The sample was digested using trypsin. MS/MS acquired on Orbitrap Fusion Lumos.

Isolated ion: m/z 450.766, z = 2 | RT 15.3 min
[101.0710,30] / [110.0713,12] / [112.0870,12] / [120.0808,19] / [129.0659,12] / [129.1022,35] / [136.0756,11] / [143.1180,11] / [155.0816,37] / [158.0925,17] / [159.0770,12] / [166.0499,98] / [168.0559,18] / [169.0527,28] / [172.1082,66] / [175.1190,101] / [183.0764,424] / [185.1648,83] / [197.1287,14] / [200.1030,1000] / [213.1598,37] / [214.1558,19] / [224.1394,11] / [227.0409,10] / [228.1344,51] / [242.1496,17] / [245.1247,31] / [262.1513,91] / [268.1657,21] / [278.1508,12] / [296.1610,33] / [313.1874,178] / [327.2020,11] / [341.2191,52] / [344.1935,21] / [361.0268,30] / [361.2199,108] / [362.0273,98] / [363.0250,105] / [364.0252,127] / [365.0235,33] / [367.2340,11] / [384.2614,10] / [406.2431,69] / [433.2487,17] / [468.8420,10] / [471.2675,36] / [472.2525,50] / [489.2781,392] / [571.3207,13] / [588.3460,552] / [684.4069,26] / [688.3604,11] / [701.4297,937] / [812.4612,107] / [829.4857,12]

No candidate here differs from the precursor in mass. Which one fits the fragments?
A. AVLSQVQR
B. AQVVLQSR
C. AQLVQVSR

C, which is AQLVQVSR. Series b and y, matched ions: 2 for A, 5 for B and 9 for C.

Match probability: 99%
Fragment annotation: 101.0710 (Imm-Q), 112.0870 (Imm-R-NH3), 158.0925 (y1-NH3), 172.1082 (a2), 175.1190 (y1), 183.0764 (b2-NH3), 185.1648 (internal LV-CO), 200.1030 (b2), 213.1598 (internal LV), 214.1558 (internal QL-CO), 228.1344 (internal VQ), 242.1496 (internal QL), 245.1247 (y2-NH3), 262.1513 (y2), 296.1610 (b3-NH3), 313.1874 (b3), 327.2020 (internal VQV), 341.2191 (internal QLV), 344.1935 (y3-NH3), 361.2199 (y3), 406.2431 (y7-H2O^2+), 471.2675 (y4-H2O), 472.2525 (y4-NH3), 489.2781 (y4), 571.3207 (y5-NH3), 588.3460 (y5), 684.4069 (y6-NH3), 701.4297 (y6), 812.4612 (y7-NH3), 829.4857 (y7)